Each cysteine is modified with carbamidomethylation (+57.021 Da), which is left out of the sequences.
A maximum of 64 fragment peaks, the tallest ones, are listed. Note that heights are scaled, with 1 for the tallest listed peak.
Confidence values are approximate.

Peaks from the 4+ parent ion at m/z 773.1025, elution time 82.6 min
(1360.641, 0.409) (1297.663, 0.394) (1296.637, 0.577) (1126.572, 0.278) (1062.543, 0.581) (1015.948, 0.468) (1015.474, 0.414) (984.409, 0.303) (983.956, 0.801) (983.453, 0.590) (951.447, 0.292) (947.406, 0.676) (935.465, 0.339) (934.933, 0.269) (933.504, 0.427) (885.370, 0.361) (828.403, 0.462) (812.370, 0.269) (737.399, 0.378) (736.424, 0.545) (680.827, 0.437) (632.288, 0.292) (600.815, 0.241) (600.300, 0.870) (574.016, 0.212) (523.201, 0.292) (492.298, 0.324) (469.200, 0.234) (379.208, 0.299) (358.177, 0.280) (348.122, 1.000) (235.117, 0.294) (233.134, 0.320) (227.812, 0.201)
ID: TMDIGGDKELPYFDM[Oxidation]PHEM[Oxidation]NPFLGFR 0.60
Fragment ions: b3 (348.122) | y3 (379.208) | y4 (492.298) | y11^2+ (680.827) | y6 (736.424) | b9 (947.406) | y9-CH4SO (1062.543) | y11 (1360.641)

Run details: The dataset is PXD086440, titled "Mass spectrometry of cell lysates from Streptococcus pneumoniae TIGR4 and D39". The study covers Streptococcus pneumoniae TIGR4 and Streptococcus pneumoniae D39. Experimental condition: strain: TIGR4; genotype: wild type; material: cell lysate; extract: size-exclusion fractions 4-5, >10 kDa, SDS-PAGE band. Proteolysis was carried out with trypsin. Data acquired on Q Exactive HF.